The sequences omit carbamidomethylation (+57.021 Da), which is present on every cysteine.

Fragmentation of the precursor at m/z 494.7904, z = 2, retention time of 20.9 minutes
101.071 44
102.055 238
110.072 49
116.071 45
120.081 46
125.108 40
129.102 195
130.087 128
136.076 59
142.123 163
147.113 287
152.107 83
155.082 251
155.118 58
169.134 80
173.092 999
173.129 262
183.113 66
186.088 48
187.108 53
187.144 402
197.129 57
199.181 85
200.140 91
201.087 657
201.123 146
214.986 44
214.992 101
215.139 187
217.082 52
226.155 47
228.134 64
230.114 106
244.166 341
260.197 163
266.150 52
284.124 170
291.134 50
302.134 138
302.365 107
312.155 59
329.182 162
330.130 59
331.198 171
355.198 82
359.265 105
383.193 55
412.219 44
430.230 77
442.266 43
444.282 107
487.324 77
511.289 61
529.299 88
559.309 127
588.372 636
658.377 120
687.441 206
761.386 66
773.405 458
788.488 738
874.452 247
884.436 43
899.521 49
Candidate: AETVTQVLK (99%)
Formula: C43H77N11O15; Theoretical neutral mass: 987.5601 Da; Share of listed intensity explained: 62%; Bonds covered: 7 of 8; Order taken from the database: A1-E2
Peak assignments:
m/z 101.071: imm(Q)
m/z 102.055: imm(E)
m/z 129.102: y1-H2O
m/z 130.087: y1-NH3
m/z 147.113: y1
m/z 173.092: a2
m/z 173.129: internal TV-CO
m/z 183.113: internal TV-H2O
m/z 200.140: internal QV-CO
m/z 201.087: b2
m/z 201.123: internal TV
m/z 228.134: internal QV
m/z 230.114: internal TQ
m/z 244.166: y4²⁺
m/z 260.197: y2
m/z 284.124: b3-H2O
m/z 302.134: b3
m/z 329.182: internal VTQ
m/z 359.265: y3
m/z 383.193: b4-H2O
m/z 430.230: internal TVTQ
m/z 442.266: internal TQVL
m/z 487.324: y4
m/z 588.372: y5
m/z 687.441: y6
m/z 788.488: y7
m/z 899.521: y8-H2O

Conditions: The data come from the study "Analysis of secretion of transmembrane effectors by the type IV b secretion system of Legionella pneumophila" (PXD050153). The specimen is from Legionella pneumophila. The peptides result from digestion with trypsin. Fragment spectra were generated by HCD and measured on Q Exactive.